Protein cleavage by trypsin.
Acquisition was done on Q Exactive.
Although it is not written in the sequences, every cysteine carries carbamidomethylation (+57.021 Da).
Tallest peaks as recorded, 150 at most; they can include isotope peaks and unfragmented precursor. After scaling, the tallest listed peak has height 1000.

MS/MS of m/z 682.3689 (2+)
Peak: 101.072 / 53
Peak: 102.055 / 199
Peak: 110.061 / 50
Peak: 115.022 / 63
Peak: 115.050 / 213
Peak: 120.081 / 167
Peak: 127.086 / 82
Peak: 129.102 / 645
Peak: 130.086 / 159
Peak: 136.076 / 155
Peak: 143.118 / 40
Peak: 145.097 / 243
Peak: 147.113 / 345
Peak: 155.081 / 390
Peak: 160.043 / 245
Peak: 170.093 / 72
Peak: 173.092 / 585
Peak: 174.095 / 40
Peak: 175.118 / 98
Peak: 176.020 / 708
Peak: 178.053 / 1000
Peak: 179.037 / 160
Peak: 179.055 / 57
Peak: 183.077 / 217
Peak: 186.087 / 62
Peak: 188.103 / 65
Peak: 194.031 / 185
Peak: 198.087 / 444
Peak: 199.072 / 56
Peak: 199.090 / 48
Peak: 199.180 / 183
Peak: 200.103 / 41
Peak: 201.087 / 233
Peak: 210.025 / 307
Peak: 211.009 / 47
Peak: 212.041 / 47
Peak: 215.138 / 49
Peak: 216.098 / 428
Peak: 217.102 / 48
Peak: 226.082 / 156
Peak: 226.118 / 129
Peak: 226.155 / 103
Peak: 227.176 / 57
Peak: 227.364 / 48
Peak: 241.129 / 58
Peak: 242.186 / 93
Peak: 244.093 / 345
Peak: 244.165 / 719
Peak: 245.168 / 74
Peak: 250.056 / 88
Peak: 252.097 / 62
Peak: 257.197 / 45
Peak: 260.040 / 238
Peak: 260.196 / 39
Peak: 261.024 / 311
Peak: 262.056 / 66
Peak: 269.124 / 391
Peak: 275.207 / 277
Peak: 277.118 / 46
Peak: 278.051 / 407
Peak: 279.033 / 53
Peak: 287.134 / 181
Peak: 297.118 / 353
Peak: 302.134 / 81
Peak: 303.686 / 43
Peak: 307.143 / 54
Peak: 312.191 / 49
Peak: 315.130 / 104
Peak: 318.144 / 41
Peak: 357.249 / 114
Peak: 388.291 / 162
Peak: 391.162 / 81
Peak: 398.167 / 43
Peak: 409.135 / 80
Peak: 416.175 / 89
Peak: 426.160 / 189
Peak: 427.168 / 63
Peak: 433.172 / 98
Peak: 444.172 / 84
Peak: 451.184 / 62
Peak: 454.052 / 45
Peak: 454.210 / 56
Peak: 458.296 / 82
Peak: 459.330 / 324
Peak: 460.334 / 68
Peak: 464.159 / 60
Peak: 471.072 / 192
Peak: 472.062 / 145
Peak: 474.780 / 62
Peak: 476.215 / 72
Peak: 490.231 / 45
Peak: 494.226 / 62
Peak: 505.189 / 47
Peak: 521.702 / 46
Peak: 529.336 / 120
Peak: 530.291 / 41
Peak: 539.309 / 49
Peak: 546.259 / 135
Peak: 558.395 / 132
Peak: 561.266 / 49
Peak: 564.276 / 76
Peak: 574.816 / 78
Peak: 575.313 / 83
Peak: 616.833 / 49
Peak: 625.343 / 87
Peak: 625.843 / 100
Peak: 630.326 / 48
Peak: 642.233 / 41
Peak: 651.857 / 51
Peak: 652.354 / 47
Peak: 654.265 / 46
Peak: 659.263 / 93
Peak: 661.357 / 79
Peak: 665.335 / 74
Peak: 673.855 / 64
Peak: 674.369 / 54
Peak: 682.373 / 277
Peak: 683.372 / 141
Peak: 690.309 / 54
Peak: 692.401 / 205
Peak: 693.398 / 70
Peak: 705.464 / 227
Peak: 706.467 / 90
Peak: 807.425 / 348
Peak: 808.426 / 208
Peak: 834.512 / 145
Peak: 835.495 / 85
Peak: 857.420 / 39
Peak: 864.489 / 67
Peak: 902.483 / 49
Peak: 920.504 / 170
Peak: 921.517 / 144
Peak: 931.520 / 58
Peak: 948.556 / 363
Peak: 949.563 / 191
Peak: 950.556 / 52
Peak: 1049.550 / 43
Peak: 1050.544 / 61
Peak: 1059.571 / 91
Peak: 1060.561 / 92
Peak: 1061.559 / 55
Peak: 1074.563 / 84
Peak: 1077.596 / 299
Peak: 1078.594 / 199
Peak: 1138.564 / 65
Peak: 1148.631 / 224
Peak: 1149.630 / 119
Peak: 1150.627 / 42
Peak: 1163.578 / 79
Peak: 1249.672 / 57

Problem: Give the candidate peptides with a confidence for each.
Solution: (+43.01)-ATAENEFVALKK
Confidence: fairly high
Runners-up: none in contention

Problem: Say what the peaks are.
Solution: 102.055: imm. E, 115.050: b1, 120.081: imm. F, 129.102: y1-18, 130.086: y1-17, 147.113: y1, 188.103: a2, 198.087: b2-18, 199.090: b2-18 13C, 216.098: b2, 217.102: b2 13C, 257.197: y2-18, 269.124: b3-18, 275.207: y2, 287.134: b3, 297.118: internal AEN-18, 302.134: internal TAE, 315.130: internal AEN, 388.291: y3, 391.162: internal NEF, 398.167: b4-18, 416.175: b4, 444.172: internal AENE, 459.330: y4, 460.334: y4 13C, 474.780: y8^2, 490.231: internal NEFV, 530.291: y9-18^2, 539.309: y9^2, 558.395: y5, 574.816: y10^2, 575.313: y10^2 13C, 616.833: y11-17^2, 625.343: y11^2, 625.843: y11^2 13C, 642.233: b6-17, 659.263: b6, 673.855: p-17^2, 705.464: y6, 706.467: y6 13C, 834.512: y7, 931.520: y8-17, 948.556: y8, 949.563: y8 13C, 1059.571: y9-18, 1060.561: y9-17, 1061.559: y9-17 13C, 1077.596: y9, 1078.594: y9 13C, 1148.631: y10, 1149.630: y10 13C, 1150.627: y10 13C2, 1249.672: y11